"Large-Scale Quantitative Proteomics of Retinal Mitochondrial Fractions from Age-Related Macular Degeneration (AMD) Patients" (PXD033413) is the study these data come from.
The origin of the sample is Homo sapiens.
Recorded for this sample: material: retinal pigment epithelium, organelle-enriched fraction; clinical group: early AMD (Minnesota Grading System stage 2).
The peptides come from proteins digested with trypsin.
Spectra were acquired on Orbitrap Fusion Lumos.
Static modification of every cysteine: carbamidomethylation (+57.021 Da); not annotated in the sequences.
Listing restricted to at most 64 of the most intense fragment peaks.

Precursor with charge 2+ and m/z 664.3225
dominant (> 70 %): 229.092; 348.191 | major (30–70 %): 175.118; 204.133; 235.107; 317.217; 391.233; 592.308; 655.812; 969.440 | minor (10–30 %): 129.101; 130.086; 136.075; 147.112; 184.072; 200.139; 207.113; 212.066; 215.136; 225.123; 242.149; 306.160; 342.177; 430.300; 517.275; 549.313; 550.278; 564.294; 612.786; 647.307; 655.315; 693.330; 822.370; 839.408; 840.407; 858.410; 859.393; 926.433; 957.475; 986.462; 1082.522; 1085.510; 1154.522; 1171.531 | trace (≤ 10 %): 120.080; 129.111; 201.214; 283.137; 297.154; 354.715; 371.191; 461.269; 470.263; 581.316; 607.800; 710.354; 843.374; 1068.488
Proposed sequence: NNIFEESYRR
Reliability: 99%
Modified residues: none
Chemical formula: C57H86N18O19
Mass error: -0.9 ppm
Share of listed intensity explained: 39%
Bond coverage: 6 of 9
From protein: E3 ubiquitin-protein ligase NEDD4-like (NEDD4L, Q96PU5)
Residues: 625-634
Protein's organism: Homo sapiens
Measured neutral mass: 1326.630 Da
Residues whose order the peaks leave open: S7-R9
Peaks accounted for:
  120.080 imm F
  136.075 imm Y
  175.118 y1
  212.066 b2-NH3
  229.092 b2
  342.177 b3
  550.278 y8++
  564.294 y4-NH3
  581.316 y4
  655.315 precursor-H2O++
  655.812 precursor-NH3++
  693.330 y5-NH3
  710.354 y5
  822.370 y6-NH3
  839.408 y6
  969.440 y7-NH3
  986.462 y7
  1082.522 y8-NH3